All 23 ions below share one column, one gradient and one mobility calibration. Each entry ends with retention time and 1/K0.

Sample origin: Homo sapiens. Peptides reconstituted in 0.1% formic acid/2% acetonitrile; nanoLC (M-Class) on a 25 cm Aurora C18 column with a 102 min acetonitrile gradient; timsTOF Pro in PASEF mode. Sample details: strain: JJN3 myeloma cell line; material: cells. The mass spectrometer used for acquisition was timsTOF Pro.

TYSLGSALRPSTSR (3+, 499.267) RT 53.1 min; 1/K0 = 0.825
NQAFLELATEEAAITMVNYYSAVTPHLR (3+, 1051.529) RT 117.7 min; 1/K0 = 1.229
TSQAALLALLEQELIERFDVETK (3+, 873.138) RT 114.9 min; 1/K0 = 0.997
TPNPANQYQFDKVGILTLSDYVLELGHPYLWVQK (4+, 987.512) RT 115.2 min; 1/K0 = 1.081
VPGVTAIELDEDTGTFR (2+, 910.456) RT 89.0 min; 1/K0 = 1.105
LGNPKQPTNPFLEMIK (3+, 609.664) RT 86.8 min; 1/K0 = 0.813
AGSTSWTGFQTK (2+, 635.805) RT 54.3 min; 1/K0 = 0.894
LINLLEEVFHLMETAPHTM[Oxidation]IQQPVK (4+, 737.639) RT 115.0 min; 1/K0 = 0.922
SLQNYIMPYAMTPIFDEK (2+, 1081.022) RT 107.4 min; 1/K0 = 1.193
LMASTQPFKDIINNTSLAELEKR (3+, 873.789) RT 94.6 min; 1/K0 = 1.093
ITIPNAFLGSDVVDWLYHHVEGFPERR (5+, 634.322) RT 111.9 min; 1/K0 = 0.885
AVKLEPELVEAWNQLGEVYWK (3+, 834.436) RT 109.5 min; 1/K0 = 0.946
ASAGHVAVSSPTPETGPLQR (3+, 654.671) RT 51.3 min; 1/K0 = 0.827
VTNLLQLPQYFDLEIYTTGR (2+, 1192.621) RT 113.3 min; 1/K0 = 1.264
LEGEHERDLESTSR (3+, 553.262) RT 32.8 min; 1/K0 = 0.801
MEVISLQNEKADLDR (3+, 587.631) RT 68.5 min; 1/K0 = 0.831
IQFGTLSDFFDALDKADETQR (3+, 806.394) RT 110.0 min; 1/K0 = 0.936
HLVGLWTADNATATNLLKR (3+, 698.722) RT 83.7 min; 1/K0 = 0.962
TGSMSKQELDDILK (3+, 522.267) RT 65.3 min; 1/K0 = 0.784
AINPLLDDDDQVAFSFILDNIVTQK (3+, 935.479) RT 118.2 min; 1/K0 = 1.121
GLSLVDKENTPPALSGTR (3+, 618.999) RT 65.4 min; 1/K0 = 0.830
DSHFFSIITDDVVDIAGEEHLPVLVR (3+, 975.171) RT 113.7 min; 1/K0 = 1.133
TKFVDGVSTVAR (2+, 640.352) RT 46.7 min; 1/K0 = 0.916